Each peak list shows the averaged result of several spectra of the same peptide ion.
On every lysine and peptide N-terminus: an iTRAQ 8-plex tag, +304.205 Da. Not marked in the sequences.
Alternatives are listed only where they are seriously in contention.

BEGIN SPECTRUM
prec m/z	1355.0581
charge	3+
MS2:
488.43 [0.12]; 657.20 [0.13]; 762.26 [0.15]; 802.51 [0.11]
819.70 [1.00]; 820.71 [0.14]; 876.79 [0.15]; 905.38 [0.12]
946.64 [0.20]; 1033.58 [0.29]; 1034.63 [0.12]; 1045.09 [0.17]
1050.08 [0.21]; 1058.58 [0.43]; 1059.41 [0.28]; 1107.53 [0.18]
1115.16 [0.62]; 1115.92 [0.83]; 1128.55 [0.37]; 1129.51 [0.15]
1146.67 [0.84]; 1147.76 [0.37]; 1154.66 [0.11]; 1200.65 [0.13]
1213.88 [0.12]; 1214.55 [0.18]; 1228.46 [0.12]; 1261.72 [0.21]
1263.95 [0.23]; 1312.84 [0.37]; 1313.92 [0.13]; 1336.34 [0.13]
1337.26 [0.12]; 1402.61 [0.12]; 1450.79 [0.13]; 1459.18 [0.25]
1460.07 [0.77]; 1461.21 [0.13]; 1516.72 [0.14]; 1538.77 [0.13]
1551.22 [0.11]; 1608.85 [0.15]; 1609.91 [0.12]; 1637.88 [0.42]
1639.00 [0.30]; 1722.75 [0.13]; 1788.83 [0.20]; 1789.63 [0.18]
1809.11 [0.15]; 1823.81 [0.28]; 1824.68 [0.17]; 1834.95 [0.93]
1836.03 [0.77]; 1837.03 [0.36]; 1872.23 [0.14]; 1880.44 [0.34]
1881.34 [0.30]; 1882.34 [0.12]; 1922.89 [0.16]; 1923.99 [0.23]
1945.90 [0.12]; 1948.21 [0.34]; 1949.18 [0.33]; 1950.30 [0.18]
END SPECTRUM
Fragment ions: 488.43 [y4], 802.51 [y7 +SIN], 946.64 [y9 +GS], 1033.58 [y10 +S], 1146.67 [y11 +I], 1261.72 [y12 +D], 1608.85 [y15 +AYL], 1834.95 [y17 +PE], 1948.21 [y18 +L], 1128.55 [y21++ +PPI], 1213.88 [y23++ +NG], 1823.81 [y32++], 1312.84 [b7], 657.20 [b7++], 762.26 [b9++ +PI], 1637.88 [b10 +D], 819.70 [b10++], 876.79 [b11++ +N], 1809.11 [b12 +G], 905.38 [b12++], 1058.58 [b15++ +PPI], 1115.16 [b16++ +L], 1228.46 [b18++ +PE], 1263.95 [b19++ +A], 1459.18 [b22++ +YLD], 1788.83 [b29++], 1880.44 [b31++ +PS], 1336.34 [b20-H2O++], 1722.75 [b28-H2O++], 1034.63 [y10 isotope], 1147.76 [y11 isotope], 1313.92 [b7 isotope], 1609.91 [y15 isotope], 1639.00 [b10 isotope], 1836.03 [y17 isotope], 1949.18 [y18 isotope]
Peptide call: IFNGSGKPIDNGPPILPEAYLDISGSSINPSER (99%)
Modifications: only the fixed ones | Theoretical neutral mass: 4062.1523 Da | Explained intensity: 65% | Order taken from the database: F2-K7, P8-I9, P13-I15, P17-E18, Y20-L21, G25-S26, S27-N29, P30-S31, E32-R33

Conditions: The sample comes from Arabidopsis thaliana. Method used for fragmentation: CID. The fragment scans are low resolution (about ±0.5 m/z).